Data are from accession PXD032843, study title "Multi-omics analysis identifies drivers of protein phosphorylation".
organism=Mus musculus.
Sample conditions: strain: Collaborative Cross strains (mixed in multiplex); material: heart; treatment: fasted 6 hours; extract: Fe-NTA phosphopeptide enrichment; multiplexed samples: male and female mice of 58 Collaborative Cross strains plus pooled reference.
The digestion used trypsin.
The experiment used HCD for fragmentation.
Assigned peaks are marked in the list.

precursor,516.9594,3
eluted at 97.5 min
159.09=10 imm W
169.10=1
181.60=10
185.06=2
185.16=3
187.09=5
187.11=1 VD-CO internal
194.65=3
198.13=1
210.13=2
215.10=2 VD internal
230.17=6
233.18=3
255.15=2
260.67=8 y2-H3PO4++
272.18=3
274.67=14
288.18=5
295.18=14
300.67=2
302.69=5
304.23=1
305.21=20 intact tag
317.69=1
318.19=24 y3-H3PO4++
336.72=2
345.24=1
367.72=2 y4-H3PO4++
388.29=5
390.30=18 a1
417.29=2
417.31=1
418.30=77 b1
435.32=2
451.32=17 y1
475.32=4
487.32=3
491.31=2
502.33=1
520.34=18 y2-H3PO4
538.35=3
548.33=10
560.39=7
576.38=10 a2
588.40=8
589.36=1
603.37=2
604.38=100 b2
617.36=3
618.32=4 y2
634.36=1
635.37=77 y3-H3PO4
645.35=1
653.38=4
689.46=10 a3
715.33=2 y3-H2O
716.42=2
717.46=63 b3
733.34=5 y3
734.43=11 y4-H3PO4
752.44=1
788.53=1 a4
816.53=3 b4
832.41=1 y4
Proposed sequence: [TMTpro]-IWLVDS[Phospho]K[TMTpro] (secure)
Calculated mass: 1547.8610 Da
Bond coverage: 6 of 6
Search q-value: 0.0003
Measured neutral mass: 1547.856 Da
Stretches of unproven order: none